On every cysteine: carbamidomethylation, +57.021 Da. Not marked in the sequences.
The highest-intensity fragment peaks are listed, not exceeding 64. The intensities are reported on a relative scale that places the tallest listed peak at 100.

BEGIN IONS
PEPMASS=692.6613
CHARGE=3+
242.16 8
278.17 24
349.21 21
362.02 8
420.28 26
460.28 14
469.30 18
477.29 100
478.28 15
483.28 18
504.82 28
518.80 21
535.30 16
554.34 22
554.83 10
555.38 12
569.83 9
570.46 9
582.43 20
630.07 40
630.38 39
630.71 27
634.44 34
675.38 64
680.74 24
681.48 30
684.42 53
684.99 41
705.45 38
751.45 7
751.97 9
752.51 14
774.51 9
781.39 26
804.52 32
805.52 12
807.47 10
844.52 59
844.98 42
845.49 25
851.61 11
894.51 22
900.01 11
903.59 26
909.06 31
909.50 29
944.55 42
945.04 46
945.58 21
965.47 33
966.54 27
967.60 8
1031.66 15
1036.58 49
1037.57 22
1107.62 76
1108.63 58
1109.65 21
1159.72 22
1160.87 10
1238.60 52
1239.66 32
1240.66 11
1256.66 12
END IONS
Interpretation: STAEGETGHAFGHLEYLEK [fairly confident]
Theoretical neutral mass: 2074.9596 Da
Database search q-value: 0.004
Source protein: Rubrerythrin (BAE27_10425, A0A1E7Z0M3)
Order not fixed by the main ion series: S1-T2, E4-E6, T7-L14, E15-E18
Peak annotations: y5 (681.48), y13 2+ (751.45), y16 2+ (909.06), y17 2+ (944.55), y17 3+ (630.07), b18 2+ (965.47), y4-NH3 (535.30), b3-H2O (242.16), y15 2+ or b16 2+ (844.52)

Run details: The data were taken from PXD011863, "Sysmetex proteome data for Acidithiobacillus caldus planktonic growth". The biological source of the sample is Acidithiobacillus caldus. Experimental condition: material: planktonic cells. The protease here was trypsin. What were the spectra measured on? LTQ Orbitrap Elite. Fragment masses are of low resolution, good to about 0.5 m/z.